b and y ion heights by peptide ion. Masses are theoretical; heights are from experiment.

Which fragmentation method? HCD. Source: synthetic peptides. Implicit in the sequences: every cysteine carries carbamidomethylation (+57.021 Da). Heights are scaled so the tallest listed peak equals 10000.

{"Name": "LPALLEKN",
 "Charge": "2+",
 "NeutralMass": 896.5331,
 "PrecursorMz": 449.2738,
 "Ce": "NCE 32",
 "peak_mz": [133.061,211.144,261.156,282.181,390.198,392.732,395.265,503.282,616.366,687.404,784.456],
 "intensity": [3101,2600,3899,5000,3401,10000,2700,2200,3701,5000,2200],
 "ion": ["y1","b2","y2","b3","y3","y7(2+)","b4","y4","y5","y6","y7"]}

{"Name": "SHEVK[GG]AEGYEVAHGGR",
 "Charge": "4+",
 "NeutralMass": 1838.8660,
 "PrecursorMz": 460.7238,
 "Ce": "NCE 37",
 "peak_mz": [175.119,213.614,225.098,232.140,249.133,289.162,298.667,348.177,354.141,363.188,426.221,444.720,453.209,463.229,473.230,497.258,537.752,573.270,596.326,695.347,725.369,888.432,945.454,1074.496,1145.533],
 "intensity": [900,3000,7798,500,1500,6201,1200,400,7900,1200,7002,800,4199,100,2200,10000,800,700,5400,200,4500,600,1700,300,400],
 "ion": ["y1","y4(2+)","b2","y2","y5(2+)","y3","y6(2+)","b5(2+)","b3","y7(2+)","y4","y8(2+)","b4","y12(3+)","y9(2+)","y5","y10(2+)","y11(2+)","y6","b5","y7","y8","y9","y10","y11"]}

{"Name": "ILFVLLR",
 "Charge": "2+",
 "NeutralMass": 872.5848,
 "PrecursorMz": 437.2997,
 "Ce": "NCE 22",
 "peak_mz": [175.119,227.175,288.203,324.216,374.244,380.758,401.287,473.312,500.355,647.424,760.508],
 "intensity": [200,3301,200,500,400,200,900,100,1400,10000,1400],
 "ion": ["y1","b2","y2","y5(2+)","b3","y6(2+)","y3","b4","y4","y5","y6"]}

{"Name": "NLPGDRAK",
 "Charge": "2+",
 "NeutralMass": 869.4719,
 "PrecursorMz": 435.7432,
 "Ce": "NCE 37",
 "peak_mz": [147.113,228.134,322.180,374.251,489.278,497.235,546.299,643.352],
 "intensity": [100,600,3201,1000,300,300,2800,10000],
 "ion": ["y1","b2","y6(2+)","y3","y4","b5","y5","y6"]}

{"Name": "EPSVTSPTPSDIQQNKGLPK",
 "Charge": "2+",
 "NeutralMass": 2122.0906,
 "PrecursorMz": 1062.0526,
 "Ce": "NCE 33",
 "peak_mz": [147.113,227.103,244.166,314.135,357.250,413.203,414.271,514.251,542.366,601.283,656.409,662.865,713.388,761.915,784.468,799.383,805.431,855.955,912.526,940.473,949.005,997.531,1025.610,1140.637,1227.669,1324.722,1425.770,1522.822,1609.854,1710.902],
 "intensity": [500,400,10000,1500,700,1801,2400,1500,1600,1700,2600,4900,1000,5698,1500,1000,3799,2700,1801,1000,400,1899,3401,500,400,9800,1300,7900,2500,1500],
 "ion": ["y1","b2","y2","b3","y3","b4","y4","b5","y5","b6","y6","y12(2+)","y13(2+)","y14(2+)","y7","b8","y15(2+)","y16(2+)","y8","b18(2+)","y18(2+)","y19(2+)","y9","y10","y11","y12","y13","y14","y15","y16"]}

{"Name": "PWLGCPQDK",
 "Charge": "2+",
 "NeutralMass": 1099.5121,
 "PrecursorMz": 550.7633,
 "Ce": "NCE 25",
 "peak_mz": [147.113,262.140,284.139,397.223,454.245,487.251,502.237,614.276,647.282,704.303,817.387,954.414,1003.467],
 "intensity": [400,400,7002,1801,200,1700,900,700,500,5400,10000,400,3301],
 "ion": ["y1","y2","b2","b3","b4","y4","y8(2+)","b5","y5","y6","y7","b8","y8"]}

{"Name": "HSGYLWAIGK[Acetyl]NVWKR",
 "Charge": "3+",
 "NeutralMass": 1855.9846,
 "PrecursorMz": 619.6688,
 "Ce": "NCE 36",
 "peak_mz": [175.119,225.098,282.120,303.214,372.677,436.759,445.183,465.269,489.293,521.811,557.330,558.267,588.362,650.370,702.405,744.346,815.383,860.470,872.510,928.468,929.532,1042.616,1113.653,1299.732],
 "intensity": [2900,1200,200,400,600,200,1500,1200,1700,800,200,3501,800,300,2800,1801,3201,200,1600,700,10000,3101,2500,700],
 "ion": ["y1","b2","b3","y2","b6(2+)","y6(2+)","b4","y7(2+)","y3","y8(2+)","y9(2+)","b5","y4","y10(2+)","y5","b6","b7","y14(2+)","y6","b8","y7","y8","y9","y10"]}

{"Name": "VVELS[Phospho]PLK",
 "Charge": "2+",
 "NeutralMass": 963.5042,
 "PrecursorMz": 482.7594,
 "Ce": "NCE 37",
 "peak_mz": [147.113,199.144,260.197,357.250,766.375,865.443],
 "intensity": [10000,2300,1899,4800,1000,1000],
 "ion": ["y1","b2","y2","y3","y6","y7"]}

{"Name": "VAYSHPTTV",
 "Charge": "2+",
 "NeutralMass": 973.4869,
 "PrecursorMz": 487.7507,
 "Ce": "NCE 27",
 "peak_mz": [110.071,118.086,171.113,219.134,334.176,402.698,417.234,429.211,438.217,554.293,558.267,641.325,756.367,804.389,857.415,875.426],
 "intensity": [100,800,4700,700,100,500,1700,200,100,700,500,1400,600,10000,1100,5801],
 "ion": ["imm. H","y1","b2","y2","b3","y7(2+)","y4","b8(2+)","y8(2+)","y5","b5","y6","b7","y7","b8","y8"]}